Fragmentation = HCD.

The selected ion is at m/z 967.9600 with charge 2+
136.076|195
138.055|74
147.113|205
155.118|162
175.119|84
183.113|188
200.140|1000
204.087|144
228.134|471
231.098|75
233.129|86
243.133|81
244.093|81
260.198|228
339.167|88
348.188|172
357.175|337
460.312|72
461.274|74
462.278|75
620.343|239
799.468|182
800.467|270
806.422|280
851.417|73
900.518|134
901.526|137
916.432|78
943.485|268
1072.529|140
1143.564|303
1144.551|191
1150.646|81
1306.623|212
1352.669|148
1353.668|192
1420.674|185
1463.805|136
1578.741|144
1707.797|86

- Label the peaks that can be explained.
  immonium Y = 136.076, y1 = 147.113, a2 = 200.140, b2 = 228.134, int IE = 243.133, y2 = 260.198, b3-H2O = 339.167, b3 = 357.175, y4 = 460.312, y5 = 620.343, y6 = 806.422, y7 = 943.485, y8 = 1072.529, y9 = 1143.564, y10 = 1306.623, y11 = 1420.674, y13 = 1578.741, y14 = 1707.797

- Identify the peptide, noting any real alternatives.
  NIESANYAEHWC(+57.02)SLLK (prob. 99%)

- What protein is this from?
  Mucin-2 (MUC2, Q02817), residues 577 to 592.

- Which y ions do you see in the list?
  y1, y2, y4, y5, y6, y7, y8, y9, y10, y11, y13 and y14.